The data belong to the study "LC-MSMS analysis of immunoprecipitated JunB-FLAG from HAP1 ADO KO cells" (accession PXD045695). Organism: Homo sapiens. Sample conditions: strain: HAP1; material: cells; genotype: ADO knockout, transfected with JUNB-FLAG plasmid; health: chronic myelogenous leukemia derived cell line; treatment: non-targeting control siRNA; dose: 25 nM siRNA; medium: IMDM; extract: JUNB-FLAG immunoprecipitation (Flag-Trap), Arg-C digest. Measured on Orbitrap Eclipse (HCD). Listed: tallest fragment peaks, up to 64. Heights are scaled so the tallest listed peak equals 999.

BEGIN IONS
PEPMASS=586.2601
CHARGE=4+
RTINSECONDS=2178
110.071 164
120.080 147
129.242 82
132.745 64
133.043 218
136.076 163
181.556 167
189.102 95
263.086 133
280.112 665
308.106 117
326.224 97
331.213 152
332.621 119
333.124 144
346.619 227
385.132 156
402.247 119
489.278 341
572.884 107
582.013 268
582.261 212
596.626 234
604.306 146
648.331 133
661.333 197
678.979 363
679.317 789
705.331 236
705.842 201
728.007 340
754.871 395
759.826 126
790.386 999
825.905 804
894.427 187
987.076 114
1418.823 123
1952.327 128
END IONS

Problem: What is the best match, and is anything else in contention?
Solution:
* C[+57.0215]FSC[+57.0215]HAAVDRWQYGDSAVGR (99%)

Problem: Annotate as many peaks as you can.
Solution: {"imm(H)": 110.07, "imm(F)": 120.08, "a1": 133.04, "imm(Y)": 136.08, "a2": 280.11, "b2": 308.11, "y3": 331.21, "b5++": 346.62, "internal SC[+57.0215]H": 385.13, "y4": 402.25, "y5": 489.28, "p-NH3++++": 582.01, "p-NH3++++ isotope": 582.26, "y16+++": 596.63, "y6": 604.31, "y7": 661.33, "y18+++": 678.98, "y18+++ isotope": 679.32, "y12++": 705.33, "y19+++": 728.01, "y13++": 754.87, "b12++": 759.83, "y14++": 790.39, "y15++": 825.91, "y16++": 894.43}

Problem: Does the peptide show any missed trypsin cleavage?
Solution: Number missed: 1, directly after R10.